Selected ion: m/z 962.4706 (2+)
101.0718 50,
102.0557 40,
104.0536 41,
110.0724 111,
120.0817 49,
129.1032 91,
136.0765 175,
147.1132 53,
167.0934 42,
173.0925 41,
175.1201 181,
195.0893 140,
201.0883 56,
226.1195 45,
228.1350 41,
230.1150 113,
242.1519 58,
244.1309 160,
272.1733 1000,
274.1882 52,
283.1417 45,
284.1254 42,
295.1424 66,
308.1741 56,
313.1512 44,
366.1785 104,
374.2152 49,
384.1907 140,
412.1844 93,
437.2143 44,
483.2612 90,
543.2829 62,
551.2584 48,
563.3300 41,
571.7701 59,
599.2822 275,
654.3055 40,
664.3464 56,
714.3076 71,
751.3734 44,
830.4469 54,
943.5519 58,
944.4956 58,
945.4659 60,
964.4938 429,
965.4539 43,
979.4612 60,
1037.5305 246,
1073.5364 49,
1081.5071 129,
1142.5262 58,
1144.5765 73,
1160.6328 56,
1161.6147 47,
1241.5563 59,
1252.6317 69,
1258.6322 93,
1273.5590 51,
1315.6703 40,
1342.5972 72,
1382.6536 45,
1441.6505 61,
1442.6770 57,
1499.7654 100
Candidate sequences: {"EATQLESQPLLDPDDPR": "99%"}
Modifications: none; Bond coverage: 8 of 16; Source protein: AB hydrolase-1 domain-containing protein (CAALFM_C600250WA, A0A1D8PPA2); Residues: 38-54; Precursor neutral mass: 1922.927 Da
Fragment ions: 272.1733: y2; 599.2822: y5; 1037.5305: y9; 175.1201: y1; 412.1844: b4-H2O; 714.3076: y6; 1252.6317: y11; 295.1424: internal SQP-H2O; 543.2829: b5; 201.0883: b2; 101.0718: Imm-Q; 313.1512: internal SQP; 284.1254: b3-H2O; 173.0925: a2; 102.0557: a1

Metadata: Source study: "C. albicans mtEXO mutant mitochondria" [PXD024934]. The sample originates from Candida albicans. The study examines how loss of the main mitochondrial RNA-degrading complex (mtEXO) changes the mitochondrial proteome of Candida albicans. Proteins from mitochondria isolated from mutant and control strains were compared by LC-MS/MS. Experimental condition: material: isolated mitochondria; extract: FASP trypsin digest. The proteins were cleaved with trypsin. Mass spectrometer: LTQ Orbitrap Elite. Fragmentation method: HCD.